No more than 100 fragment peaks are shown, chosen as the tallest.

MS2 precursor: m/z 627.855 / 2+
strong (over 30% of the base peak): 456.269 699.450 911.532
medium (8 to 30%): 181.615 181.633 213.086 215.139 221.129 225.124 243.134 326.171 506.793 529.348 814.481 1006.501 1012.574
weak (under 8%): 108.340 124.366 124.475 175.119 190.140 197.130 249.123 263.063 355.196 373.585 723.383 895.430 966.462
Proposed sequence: ELTPDAVQILR, very high, 99%
Modifications: none
Chemical formula: C55H95N15O18
Monoisotopic mass: 1253.6980 Da
Share of listed intensity explained: 74%
Cleavages seen: 6 of 10
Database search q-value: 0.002
Termini: one end was not made by the enzyme
Order not fixed by the main ion series: E1-L2, A6-V7, Q8-L10
Fragment matches:
y1: 175.119
internal PD: 213.086
a2: 215.139
b2-H2O: 225.124
b2: 243.134
b3-H2O: 326.171
y8++: 456.269
y9++: 506.793
y4: 529.348
y6: 699.450
y7: 814.481
y8: 911.532
y9: 1012.574

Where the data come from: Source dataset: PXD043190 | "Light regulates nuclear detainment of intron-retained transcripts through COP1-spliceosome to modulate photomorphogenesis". This sample is of Arabidopsis thaliana origin. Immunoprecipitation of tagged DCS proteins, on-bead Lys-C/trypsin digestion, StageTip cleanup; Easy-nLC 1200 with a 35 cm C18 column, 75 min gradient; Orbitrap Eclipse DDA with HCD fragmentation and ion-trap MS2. Enzyme: trypsin. Method used for fragmentation: HCD.